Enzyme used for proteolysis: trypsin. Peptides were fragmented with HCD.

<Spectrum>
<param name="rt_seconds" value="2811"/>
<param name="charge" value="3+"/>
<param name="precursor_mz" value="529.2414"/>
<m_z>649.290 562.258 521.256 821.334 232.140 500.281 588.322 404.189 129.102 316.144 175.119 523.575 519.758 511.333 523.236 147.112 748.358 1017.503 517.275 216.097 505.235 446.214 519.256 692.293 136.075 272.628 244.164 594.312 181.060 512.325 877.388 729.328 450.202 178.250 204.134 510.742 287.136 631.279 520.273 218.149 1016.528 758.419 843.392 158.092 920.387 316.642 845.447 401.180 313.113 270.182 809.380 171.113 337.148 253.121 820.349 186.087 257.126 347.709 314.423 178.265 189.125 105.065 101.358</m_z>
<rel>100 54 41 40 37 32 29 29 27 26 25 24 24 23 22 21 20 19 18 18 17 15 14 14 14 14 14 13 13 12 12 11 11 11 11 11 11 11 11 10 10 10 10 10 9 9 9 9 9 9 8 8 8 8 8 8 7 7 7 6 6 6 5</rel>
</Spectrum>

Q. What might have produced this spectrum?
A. QDSSKYEVSGTGDGR, 99%

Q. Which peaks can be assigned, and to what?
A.
y7 649.290
y6 562.258
b7-NH3 821.334
y2 232.140
y4 404.189
y7-H2O++ 316.144
y1 175.119
precursor-H2O+++ iso1 523.575
precursor-H2O+++ 523.236
y8 748.358
a2 216.097
y5 505.235
b6-NH3 692.293
imm. Y 136.075
y6-H2O++ 272.628
y14++ 729.328
y7-H2O 631.279
internal KYEV 520.273
y1-NH3 158.092
b3-H2O 313.113
y5++ 253.121
b7-H2O 820.349

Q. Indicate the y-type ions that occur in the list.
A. y1, y2, y4, y5, y6, y7, y8 and y14.

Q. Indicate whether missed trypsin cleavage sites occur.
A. Yes: after K5 (1 in all).

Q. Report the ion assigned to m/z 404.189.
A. m/z 404.189 represents y4, namely the last 4 residues (GDGR), charge 1+.